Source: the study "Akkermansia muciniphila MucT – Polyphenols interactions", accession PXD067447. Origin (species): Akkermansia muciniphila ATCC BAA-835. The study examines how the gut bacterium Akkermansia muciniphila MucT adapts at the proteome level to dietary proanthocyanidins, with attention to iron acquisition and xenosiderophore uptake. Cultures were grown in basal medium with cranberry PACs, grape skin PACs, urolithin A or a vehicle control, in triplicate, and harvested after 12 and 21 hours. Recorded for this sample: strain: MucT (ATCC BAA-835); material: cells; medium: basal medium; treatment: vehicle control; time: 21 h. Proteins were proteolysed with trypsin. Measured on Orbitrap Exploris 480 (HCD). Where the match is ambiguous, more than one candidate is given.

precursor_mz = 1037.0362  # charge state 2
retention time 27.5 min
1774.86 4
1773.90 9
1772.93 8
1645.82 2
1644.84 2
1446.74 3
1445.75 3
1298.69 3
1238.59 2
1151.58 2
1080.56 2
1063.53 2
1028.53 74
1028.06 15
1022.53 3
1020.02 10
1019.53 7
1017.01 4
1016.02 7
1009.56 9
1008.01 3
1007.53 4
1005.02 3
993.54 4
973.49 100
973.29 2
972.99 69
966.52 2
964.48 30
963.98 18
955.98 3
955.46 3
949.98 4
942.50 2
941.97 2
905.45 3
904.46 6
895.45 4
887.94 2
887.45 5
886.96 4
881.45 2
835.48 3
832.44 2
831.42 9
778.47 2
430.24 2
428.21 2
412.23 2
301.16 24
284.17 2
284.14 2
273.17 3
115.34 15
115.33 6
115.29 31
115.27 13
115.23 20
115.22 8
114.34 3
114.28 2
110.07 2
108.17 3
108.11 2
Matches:
  GSRPMVFFANMGPLRQHK (0.99)
Mods: none
Elemental formula: C92H145N29O22S2
Mass error: +0.9 ppm
Share of listed intensity explained: 35%
Bonds covered: 10 of 17
Source protein: Methylmalonyl-CoA mutase (Amuc_1984, B2UNS9)
Location: 556-573
Precursor neutral mass: 2072.058 Da
Stretches of unproven order: G1-R3, P4-V6, F8-A9, P13-R15
Fragment matches:
1028.53  prec-17^2+
964.48  b17^2+ iso1
301.16  b3
963.98  b17^2+
831.42  b15^2+
1772.93  y15
904.46  b8-18
895.45  b16^2+
886.96  y15^2+
835.48  y7
273.17  a3
1445.75  y12
955.46  b17-17^2+
905.45  b8-17
1298.69  y11
1238.59  b11
110.07  imm(H)
284.17  y2
1644.84  b15-17
1080.56  y9
966.52  y8
1063.53  y9-17
412.23  y3
778.47  y6